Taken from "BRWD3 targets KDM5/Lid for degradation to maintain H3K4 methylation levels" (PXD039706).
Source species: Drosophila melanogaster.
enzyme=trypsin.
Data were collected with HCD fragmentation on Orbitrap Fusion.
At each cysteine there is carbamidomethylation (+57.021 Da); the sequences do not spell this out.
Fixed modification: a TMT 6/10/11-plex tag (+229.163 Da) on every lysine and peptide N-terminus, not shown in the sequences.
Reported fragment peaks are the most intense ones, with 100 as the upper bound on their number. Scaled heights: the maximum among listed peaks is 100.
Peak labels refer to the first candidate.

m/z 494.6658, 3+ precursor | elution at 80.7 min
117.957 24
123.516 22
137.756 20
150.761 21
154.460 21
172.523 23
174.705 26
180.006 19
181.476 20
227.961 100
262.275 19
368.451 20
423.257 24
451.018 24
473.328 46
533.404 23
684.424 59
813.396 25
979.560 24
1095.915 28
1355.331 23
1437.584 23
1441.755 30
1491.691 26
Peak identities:
473.33  y_2+ +PK
684.42  b_4+
Best hit: LNLNVIIPK
Confidence in the match: highly likely, 90%
Modifications: only the fixed ones
Formula: C64[13C]8H126N14[15N]2O16
Calculated mass: 1480.9747 Da
Error: +0.6 ppm
Cleavages seen: 2 of 8
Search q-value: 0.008
From protein: Proteasome-associated protein ECM29 homolog (CG8858, Q9V677)
Position in protein: 1541-1549
Taxon: Drosophila melanogaster
Observed mass: 1480.976 Da
Order not fixed by the main ion series: L1-N4, V5-I7, P8-K9